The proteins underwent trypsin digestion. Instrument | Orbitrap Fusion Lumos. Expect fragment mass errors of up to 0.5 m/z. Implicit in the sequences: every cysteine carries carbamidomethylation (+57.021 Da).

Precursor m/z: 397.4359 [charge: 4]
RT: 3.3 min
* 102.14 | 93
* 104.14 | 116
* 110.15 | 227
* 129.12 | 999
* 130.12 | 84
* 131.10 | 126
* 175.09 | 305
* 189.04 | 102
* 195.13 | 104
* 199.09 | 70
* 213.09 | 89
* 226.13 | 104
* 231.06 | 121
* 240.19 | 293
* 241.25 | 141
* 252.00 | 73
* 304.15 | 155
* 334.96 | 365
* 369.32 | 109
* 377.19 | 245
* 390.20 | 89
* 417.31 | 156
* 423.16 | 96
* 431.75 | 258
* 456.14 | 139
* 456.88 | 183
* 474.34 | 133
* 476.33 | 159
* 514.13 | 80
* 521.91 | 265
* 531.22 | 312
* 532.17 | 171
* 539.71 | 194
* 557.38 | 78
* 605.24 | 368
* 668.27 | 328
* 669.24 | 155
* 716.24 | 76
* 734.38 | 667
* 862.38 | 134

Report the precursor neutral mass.
The neutral mass is 1585.714 Da, from (m/z − 1.00728) × 4.

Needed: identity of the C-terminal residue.
Arginine (R).

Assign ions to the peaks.
175.09: y1, 304.15: y2, 417.31: y3, 531.22: y4, 668.27: y5, 334.96: y5²⁺, 521.91: y8²⁺, 557.38: y9²⁺, 474.34: b4, 514.13: y4-NH3, 240.19: b2-H2O, 102.14: a1, 456.14: b4-H2O or y7²⁺, 104.14: imm. M, 110.15: imm. H, 669.24: y5 isotope

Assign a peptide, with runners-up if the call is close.
EQESAMDKHNLER
How sure: near certain, 99%
Lower-ranked matches: nothing close